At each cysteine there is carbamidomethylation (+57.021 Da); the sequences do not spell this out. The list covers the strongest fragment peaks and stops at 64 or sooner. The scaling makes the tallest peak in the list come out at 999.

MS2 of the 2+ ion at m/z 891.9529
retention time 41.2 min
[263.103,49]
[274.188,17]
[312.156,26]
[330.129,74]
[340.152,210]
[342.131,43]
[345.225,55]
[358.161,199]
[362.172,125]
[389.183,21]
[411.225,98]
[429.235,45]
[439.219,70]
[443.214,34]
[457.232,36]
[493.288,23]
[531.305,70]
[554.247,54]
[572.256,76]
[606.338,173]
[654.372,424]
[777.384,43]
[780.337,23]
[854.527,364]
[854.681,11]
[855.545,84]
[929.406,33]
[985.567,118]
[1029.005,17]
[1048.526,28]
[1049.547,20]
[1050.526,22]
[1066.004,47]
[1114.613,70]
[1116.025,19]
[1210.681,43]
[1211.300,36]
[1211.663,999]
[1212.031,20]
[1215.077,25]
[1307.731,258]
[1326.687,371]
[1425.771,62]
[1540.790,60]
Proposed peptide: ELDVDPEMPLLWAVR (confidence 90%)
Precursor mass error: -6.1 ppm | Intensity explained: 70% | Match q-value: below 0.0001 | Order not fixed by the main ion series: E1-L2, P9-L11, V14-R15
Matched peaks:
1211.663 → y10
1326.687 → y11
854.527 → y7
340.152 → b3-H2O
358.161 → b3
606.338 → y10++
985.567 → y8
572.256 → b5
330.129 → int. DVD
1114.613 → y9
439.219 → b4-H2O
531.305 → y4
1425.771 → y12
1540.790 → y13
345.225 → y3
554.247 → b5-H2O
429.235 → a4
342.131 → int. DPE
457.232 → b4
443.214 → int. LDVD
929.406 → b8
312.156 → int. VDP
493.288 → y8++
780.337 → b7-H2O
274.188 → y2

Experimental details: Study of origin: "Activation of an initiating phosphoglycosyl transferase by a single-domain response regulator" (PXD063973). Sample from Myxococcus xanthus DK 1622. Conditions of this sample: strain: DK1622 background; material: cells. The enzyme used for digestion was trypsin. Mass spectrometer: Orbitrap Exploris 480. Fragmentation method: HCD.